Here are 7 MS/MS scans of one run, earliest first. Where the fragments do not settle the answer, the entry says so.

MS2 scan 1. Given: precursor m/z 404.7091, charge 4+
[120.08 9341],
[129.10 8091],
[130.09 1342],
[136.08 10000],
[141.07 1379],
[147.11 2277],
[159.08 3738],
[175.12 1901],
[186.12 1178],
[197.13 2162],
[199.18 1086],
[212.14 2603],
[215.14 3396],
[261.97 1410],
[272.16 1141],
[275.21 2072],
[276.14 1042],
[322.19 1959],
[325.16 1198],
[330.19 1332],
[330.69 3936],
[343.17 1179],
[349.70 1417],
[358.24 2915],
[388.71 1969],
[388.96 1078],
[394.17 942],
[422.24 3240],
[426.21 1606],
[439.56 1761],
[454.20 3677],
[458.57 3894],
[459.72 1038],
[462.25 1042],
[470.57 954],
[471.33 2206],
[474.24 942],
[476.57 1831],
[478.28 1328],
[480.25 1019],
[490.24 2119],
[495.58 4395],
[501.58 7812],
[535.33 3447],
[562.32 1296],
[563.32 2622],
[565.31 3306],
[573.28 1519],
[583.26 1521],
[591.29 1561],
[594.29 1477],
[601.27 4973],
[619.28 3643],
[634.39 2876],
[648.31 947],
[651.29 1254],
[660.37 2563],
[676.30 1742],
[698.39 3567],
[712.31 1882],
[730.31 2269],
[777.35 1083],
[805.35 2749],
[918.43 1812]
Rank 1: none found

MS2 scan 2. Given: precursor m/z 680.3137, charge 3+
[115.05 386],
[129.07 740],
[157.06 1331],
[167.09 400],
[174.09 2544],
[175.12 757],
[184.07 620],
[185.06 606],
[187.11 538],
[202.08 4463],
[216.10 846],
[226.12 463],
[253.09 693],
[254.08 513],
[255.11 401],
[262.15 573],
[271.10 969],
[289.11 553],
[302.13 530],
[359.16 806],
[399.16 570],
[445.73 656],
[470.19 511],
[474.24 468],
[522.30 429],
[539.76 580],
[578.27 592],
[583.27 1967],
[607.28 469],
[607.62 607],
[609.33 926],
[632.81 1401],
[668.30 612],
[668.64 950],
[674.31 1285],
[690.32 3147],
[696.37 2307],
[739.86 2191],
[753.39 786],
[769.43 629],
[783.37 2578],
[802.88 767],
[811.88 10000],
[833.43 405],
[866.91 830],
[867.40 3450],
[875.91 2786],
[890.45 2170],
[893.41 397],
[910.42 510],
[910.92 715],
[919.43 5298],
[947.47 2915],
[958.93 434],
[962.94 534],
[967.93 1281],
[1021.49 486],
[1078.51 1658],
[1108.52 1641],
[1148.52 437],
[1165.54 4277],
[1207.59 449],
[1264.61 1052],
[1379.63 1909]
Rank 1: NSSQGSVDVSMGH[+57.0215]SSFISR (prob. 0.75)
Interpreted peaks:
174.09	a2
175.12	y1
184.07	b2-H2O
185.06	b2-NH3
187.11	internal SV
202.08	b2
216.10	internal SQ
262.15	y2
271.10	b3-H2O
289.11	b3
302.13	internal SVD
359.16	internal GSVD
399.16	b4-H2O
445.73	y7²⁺
474.24	y8²⁺
522.30	y4
539.76	y9²⁺
583.27	y10²⁺
609.33	y5
632.81	y11²⁺
674.31	precursor-H2O³⁺
690.32	y12²⁺
696.37	y6
739.86	y13²⁺
783.37	y14²⁺
802.88	y15-H2O²⁺
811.88	y15²⁺
866.91	y16-H2O²⁺
867.40	y16-NH3²⁺
875.91	y16²⁺
890.45	y7
910.42	y17-H2O²⁺
910.92	y17-NH3²⁺
919.43	y17²⁺
947.47	y8
962.94	y18²⁺
1078.51	y9
1148.52	y10-NH3
1165.54	y10
1264.61	y11
1379.63	y12

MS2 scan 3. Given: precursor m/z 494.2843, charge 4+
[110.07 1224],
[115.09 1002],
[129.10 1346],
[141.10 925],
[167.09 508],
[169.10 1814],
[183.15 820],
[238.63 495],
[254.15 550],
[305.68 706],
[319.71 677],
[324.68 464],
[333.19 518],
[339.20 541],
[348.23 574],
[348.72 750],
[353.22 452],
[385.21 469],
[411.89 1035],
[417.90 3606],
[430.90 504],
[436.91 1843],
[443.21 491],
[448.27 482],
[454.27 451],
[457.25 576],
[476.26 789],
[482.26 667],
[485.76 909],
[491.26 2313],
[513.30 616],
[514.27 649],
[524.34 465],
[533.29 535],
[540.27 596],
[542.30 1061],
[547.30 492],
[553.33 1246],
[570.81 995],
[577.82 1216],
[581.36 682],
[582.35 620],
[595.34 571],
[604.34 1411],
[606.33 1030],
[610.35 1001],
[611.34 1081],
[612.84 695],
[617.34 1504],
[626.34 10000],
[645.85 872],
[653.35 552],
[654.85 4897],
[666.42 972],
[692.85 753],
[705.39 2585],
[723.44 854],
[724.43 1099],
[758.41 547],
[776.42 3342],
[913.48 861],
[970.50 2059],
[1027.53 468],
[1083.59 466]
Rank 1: VKVE[+57.0215]PIPAIGHATLGTASR (prob. 0.35); [+57.0215]-VKVEPIPAIGHATLGTASR (prob. 0.25); VK[+57.0215]VEPIPAIGHATLGTASR (prob. 0.10)
The doubt is over which residue is modified.
Interpreted peaks (top candidate):
110.07	imm(H)
141.10	internal PA-CO
169.10	internal PA
305.68	b5²⁺
333.19	y3
339.20	internal PAIG
353.22	b6-H2O²⁺
417.90	y13³⁺
457.25	y9²⁺
476.26	internal PAIGH
485.76	y10²⁺
491.26	y5
513.30	b4
533.29	y11-H2O²⁺
542.30	y11²⁺
547.30	internal PAIGHA
577.82	y12²⁺
604.34	y6
610.35	b5
617.34	y13-H2O²⁺
626.34	y13²⁺
705.39	y7
723.44	b6
758.41	y8-H2O
776.42	y8
913.48	y9
970.50	y10
1083.59	y11

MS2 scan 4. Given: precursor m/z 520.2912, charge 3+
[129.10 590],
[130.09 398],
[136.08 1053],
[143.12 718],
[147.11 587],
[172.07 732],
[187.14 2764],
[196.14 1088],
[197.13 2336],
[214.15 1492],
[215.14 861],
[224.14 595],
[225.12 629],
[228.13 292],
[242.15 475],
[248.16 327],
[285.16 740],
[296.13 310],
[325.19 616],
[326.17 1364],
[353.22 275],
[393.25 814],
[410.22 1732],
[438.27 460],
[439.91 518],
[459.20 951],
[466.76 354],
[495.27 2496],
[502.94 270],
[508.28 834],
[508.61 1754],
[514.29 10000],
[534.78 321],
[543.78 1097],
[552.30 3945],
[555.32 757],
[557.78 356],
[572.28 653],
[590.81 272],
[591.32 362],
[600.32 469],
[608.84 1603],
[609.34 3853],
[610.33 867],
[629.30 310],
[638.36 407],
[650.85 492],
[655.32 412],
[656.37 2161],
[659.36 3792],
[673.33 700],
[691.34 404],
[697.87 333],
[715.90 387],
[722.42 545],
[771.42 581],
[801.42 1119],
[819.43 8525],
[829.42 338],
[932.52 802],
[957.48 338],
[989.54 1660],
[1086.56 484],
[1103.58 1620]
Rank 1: QLTLNGIYTH[+57.0215]ITK (prob. 0.75)
Interpreted peaks:
129.10	y1-H2O
130.09	y1-NH3
136.08	imm(Y)
147.11	y1
172.07	internal NG
187.14	internal LT-CO
197.13	internal LT-H2O
214.15	a2
215.14	internal LT
224.14	b2-H2O
225.12	b2-NH3
228.13	internal LN
242.15	b2
248.16	y2
285.16	internal LNG
296.13	internal TH[+57.0215]
325.19	b3-H2O
326.17	b3-NH3
410.22	y6²⁺
438.27	b4-H2O
439.91	y11³⁺
459.20	internal YTH[+57.0215]
466.76	y7²⁺
495.27	y8²⁺
514.29	precursor-H2O³⁺
543.78	y9-NH3²⁺
552.30	y9²⁺
555.32	y4
572.28	internal IYTH[+57.0215]
590.81	b10-H2O²⁺
600.32	y10-NH3²⁺
608.84	y10²⁺
609.34	b6-H2O
638.36	y5-H2O
650.85	y11-NH3²⁺
656.37	y5
659.36	y11²⁺
697.87	b12-H2O²⁺
715.90	y12²⁺
722.42	b7-H2O
801.42	y6-H2O
819.43	y6
932.52	y7
989.54	y8
1086.56	y9-NH3
1103.58	y9

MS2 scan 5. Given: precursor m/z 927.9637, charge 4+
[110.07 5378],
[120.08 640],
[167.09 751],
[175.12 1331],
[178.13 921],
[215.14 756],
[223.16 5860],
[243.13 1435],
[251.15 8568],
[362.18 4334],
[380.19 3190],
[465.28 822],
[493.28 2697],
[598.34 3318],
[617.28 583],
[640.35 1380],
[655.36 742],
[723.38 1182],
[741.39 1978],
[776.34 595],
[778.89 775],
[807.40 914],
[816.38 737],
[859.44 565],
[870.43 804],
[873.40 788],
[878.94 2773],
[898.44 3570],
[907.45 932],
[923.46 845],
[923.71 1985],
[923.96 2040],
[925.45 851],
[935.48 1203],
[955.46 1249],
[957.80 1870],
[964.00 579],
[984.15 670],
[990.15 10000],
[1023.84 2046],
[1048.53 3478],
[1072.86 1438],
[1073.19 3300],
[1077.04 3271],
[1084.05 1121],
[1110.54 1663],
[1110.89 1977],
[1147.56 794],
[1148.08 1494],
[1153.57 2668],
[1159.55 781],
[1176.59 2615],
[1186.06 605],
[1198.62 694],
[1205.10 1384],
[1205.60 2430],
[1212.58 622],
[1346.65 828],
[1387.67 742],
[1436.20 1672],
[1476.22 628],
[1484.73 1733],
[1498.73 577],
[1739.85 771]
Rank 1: unassigned

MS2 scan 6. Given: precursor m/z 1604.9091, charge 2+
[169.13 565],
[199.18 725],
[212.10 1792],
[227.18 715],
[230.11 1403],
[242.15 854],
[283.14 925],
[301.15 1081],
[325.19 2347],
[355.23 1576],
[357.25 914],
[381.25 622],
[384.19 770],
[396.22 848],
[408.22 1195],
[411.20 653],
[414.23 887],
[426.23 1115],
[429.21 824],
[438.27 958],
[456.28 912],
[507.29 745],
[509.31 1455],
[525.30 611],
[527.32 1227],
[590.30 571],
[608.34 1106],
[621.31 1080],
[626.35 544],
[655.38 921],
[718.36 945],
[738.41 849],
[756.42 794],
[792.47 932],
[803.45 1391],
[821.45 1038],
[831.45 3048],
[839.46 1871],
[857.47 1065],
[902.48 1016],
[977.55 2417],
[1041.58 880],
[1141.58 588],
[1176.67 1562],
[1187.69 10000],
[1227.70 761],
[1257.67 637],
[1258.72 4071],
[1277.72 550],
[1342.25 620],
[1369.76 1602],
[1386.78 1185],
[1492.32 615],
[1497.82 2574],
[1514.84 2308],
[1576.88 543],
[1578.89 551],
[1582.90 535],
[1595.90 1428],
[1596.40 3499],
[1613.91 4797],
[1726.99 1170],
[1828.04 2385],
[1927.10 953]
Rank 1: IIQTAQTTPVQTVTIVQQAPLGQH[+57.0215]QLPIK (prob. 0.70)
Interpreted peaks:
199.18	a2
212.10	internal QT-H2O
227.18	b2
230.11	internal QT
242.15	internal IQ
283.14	internal QTA-H2O
301.15	internal QTA
325.19	internal PVQ
355.23	b3
357.25	y3
396.22	internal PLGQ
414.23	internal IQTA
426.23	internal TPVQ
429.21	internal QTAQ
438.27	b4-H2O
456.28	b4
509.31	b5-H2O
525.30	internal PVQTV
527.32	b5
590.30	internal PLGQH[+57.0215]
626.35	internal PVQTVT
655.38	b6
718.36	internal PLGQH[+57.0215]Q
738.41	b7-H2O
756.42	b7
792.47	y6
839.46	b8-H2O
857.47	b8
977.55	y8
1176.67	y21²⁺
1187.69	y10
1258.72	y11
1277.72	y23²⁺
1369.76	y12-NH3
1386.78	y12
1497.82	y13-NH3
1514.84	y13
1578.89	b15-NH3
1595.90	b15
1596.40	precursor-NH3²⁺
1613.91	y14
1726.99	y15
1828.04	y16
1927.10	y17

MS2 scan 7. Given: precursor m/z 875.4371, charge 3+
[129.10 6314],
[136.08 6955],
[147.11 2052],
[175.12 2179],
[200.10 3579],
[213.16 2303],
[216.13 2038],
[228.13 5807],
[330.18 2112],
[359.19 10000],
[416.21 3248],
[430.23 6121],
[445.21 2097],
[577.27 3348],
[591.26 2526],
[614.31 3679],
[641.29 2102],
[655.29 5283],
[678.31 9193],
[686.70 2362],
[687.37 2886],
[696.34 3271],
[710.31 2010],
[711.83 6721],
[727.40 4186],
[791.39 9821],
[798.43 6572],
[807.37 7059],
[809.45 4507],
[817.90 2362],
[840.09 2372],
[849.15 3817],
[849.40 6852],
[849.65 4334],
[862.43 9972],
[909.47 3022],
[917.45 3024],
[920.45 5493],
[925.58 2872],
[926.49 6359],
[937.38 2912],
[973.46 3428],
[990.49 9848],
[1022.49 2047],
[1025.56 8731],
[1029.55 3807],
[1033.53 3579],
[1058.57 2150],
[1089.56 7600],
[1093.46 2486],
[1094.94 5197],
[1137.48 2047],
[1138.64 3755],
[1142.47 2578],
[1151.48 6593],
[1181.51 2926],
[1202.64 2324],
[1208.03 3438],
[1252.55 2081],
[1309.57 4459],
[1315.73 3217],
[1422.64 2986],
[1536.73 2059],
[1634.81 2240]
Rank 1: DD[+57.0215]SKPPYSYAQLIVQAITM[+15.9949]APDK (prob. 0.30); D[+57.0215]DSKPPYSYAQLIVQAITM[+15.9949]APDK (prob. 0.30); DDSK[+57.0215]PPYSYAQLIVQAITM[+15.9949]APDK (prob. 0.10)
The doubt is over which residue is modified.
Interpreted peaks (top candidate):
129.10	y1-H2O
136.08	imm(Y)
147.11	y1
200.10	internal AQ
213.16	internal IV
216.13	internal SK
228.13	internal VQ
359.19	y3
430.23	y4
445.21	internal PPYS
577.27	y5
591.26	b10²⁺
614.31	y6-CH4SO
655.29	b11²⁺
678.31	y6
710.31	internal PYSYAQ
711.83	b12²⁺
727.40	y7-CH4SO
791.39	y7
798.43	y8-CH4SO
817.90	b14²⁺
862.43	y8
917.45	b16²⁺
926.49	y9-CH4SO
973.46	y9-NH3
990.49	y9
1025.56	y10-CH4SO
1089.56	y10
1138.64	y11-CH4SO
1181.51	b10
1202.64	y11
1309.57	b11
1315.73	y12
1422.64	b12
1634.81	b14

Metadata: Sampled organism(s): Homo sapiens. The sample: material: immunoprecipitated FOXK2 protein; extract: FOXK2 immunoprecipitation, S-Trap digest. The proteins underwent trypsin digestion. Spectra were acquired by HCD fragmentation; the instrument was Orbitrap Fusion Lumos.